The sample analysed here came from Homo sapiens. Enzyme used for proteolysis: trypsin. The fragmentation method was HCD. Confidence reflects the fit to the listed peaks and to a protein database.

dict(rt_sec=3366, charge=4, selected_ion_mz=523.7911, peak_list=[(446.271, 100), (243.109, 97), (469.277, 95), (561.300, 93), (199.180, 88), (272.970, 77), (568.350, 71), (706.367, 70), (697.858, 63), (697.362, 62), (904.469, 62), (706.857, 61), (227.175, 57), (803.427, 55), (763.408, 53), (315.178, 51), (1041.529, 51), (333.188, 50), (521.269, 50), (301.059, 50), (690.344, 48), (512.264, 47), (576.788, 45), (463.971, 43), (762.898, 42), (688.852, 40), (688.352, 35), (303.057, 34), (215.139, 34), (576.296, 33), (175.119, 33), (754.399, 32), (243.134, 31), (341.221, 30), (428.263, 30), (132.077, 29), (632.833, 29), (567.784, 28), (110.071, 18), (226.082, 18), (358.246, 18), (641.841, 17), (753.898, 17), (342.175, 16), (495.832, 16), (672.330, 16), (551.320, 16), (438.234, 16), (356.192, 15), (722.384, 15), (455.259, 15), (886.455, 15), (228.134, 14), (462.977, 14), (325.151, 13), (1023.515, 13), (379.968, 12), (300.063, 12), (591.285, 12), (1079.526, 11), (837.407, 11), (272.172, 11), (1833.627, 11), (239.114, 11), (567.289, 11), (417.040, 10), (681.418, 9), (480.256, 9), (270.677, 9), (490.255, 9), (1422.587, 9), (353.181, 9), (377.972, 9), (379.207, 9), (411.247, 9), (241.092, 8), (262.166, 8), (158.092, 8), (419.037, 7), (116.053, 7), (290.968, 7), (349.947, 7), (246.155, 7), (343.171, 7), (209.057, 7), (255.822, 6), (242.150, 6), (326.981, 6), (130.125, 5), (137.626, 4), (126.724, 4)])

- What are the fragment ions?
  * 175.12 = y1
* 246.16 = y2
* 333.19 = y3
* 446.27 = y4
* 561.30 = y5
* 690.34 = y6
* 803.43 = y7
* 904.47 = y8
* 1041.53 = y9
* 521.27 = y9^2
* 641.84 = y11^2
* 706.37 = y12^2
* 762.90 = y13^2
* 227.18 = b2
* 341.22 = b3
* 469.28 = b4
* 568.35 = b5
* 681.42 = b6
* 158.09 = y1-NH3
* 315.18 = y3-H2O
* 428.26 = y4-H2O
* 672.33 = y6-H2O
* 886.46 = y8-H2O
* 1023.52 = y9-H2O
* 512.26 = y9-H2O^2
* 576.30 = y10-H2O^2
* 576.79 = y10-NH3^2
* 632.83 = y11-H2O^2
* 697.36 = y12-H2O^2
* 697.86 = y12-NH3^2
* 753.90 = y13-H2O^2
* 754.40 = y13-NH3^2
* 551.32 = b5-NH3
* 199.18 = a2
* 215.14 = internal-TL
* 228.13 = internal-IN
* 239.11 = internal-HT
* 242.15 = internal-LQ
* 243.11 = internal-NQ
* 243.13 = internal-LE
* 342.18 = internal-NQV
* 356.19 = internal-INQ
* 379.21 = internal-LQH
* 455.26 = internal-INQV
* 480.26 = internal-LQHT
* 110.07 = imm(H)

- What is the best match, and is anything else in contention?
  1. LINQVLELQHTLEDLSAR, probability 99%

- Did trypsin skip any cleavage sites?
  Zero.

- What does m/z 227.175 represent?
  The peak at m/z 227.175 is b2: the first 2 residues (LI), charge 1+.